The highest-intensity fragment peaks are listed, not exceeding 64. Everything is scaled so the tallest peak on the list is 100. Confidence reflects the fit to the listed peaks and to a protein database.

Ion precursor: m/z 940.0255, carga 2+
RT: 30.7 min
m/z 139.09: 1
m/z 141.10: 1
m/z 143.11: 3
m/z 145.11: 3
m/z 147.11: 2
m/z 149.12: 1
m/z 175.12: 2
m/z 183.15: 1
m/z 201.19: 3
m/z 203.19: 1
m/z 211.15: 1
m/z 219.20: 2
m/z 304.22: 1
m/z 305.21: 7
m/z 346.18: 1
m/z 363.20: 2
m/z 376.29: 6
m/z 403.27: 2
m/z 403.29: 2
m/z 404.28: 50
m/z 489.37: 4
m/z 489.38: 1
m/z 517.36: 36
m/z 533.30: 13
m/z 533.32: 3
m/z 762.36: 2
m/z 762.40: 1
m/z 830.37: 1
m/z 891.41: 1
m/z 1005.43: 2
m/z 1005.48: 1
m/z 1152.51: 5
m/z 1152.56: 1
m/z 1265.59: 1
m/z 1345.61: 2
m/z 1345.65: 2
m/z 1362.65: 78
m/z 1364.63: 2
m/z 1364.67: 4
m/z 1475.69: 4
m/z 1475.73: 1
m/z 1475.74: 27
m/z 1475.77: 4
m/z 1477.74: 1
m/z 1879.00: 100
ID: [iTRAQ8plex]-VIPIFNENDAVSTR [99%]
Chemical formula: C76[13C]7H135N22[15N]O26 | Error: +11.2 ppm | Share of listed intensity explained: 84% | Precursor neutral mass: 1878.036 Da | Order taken from the database: F5-N6, N8-D9, A10-V11, S12-R14
Annotated peaks:
- 346.18: y3-NH3
- 363.20: y3
- 376.29: a1
- 404.28: b1
- 489.37: a2
- 517.36: b2
- 533.30: y5
- 762.36: y7
- 891.41: y8
- 1152.51: y10
- 1265.59: y11
- 1345.65: y12-NH3
- 1362.65: y12
- 1475.74: y13
- 1879.00: parent

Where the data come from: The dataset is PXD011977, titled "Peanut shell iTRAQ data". In terms of species, the sample is from Arachis hypogaea. Recorded for this sample: run type: fraction series; material: shell; extract: high-pH reversed-phase peptide fraction; itraq channels: mixed treatment conditions. Digested with trypsin. MS instrument: TripleTOF 5600.